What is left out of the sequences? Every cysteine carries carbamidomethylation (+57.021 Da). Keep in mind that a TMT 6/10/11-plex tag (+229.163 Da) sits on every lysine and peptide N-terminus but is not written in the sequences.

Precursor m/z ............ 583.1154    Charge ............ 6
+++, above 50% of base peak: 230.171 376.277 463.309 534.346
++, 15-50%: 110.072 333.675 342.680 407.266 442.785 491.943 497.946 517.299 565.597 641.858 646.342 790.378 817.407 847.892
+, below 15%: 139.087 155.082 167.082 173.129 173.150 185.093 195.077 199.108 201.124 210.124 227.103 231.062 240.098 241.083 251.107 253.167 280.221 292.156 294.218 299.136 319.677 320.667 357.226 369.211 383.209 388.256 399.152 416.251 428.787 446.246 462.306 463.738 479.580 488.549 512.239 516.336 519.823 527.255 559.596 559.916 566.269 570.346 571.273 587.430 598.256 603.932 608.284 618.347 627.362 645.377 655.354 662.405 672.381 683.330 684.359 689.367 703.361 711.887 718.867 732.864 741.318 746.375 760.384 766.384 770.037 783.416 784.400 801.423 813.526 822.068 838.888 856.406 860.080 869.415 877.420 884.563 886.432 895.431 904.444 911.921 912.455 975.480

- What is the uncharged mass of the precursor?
  That works out to 3492.649 Da: (m/z − 1.00728) × 6.

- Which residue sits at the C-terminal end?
  K, lysine.

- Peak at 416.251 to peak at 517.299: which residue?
  Observed 101.048, residue mass 101.048, matched to threonine (T).

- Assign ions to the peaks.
  110.072  imm(H)
167.082  internal-PS-H2O
173.129  internal-SL-CO
185.093  internal-PS
201.124  internal-SL
230.171  intact tag
231.062  internal-DD
299.136  internal-PSN
357.226  internal-SLR
376.277  y1+
388.256  a1+
416.251  b1+
463.309  y2+
488.549  b11+++
516.336  y3-H2O+
517.299  b2+
534.346  y3+
559.916  b13+++
598.256  b14+++
618.347  a3+
645.377  y4-NH3+
646.342  b3+
662.405  y4+
683.330  b11-H3PO4++
703.361  b4+
732.864  b12-H3PO4++
760.384  b5+
790.378  b13-H3PO4++
817.407  b6+
847.892  b14-H3PO4++
911.921  b15-H3PO4++

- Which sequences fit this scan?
  WTEGGGHS[+79.9663]REGVDDQESLRPSNQQASK (prob. 0.99)

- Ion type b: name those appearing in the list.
  b1, b2, b3, b4, b5, b6, b11, b13 and b14.

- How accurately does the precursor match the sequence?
  Error in ppm: +1.8 (calculated m/z 583.1144).

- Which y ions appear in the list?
  y1, y2, y3 and y4.

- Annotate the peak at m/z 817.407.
  m/z 817.407 is assigned as b6+, that is, the first 6 residues (WTEGGG), charge 1+.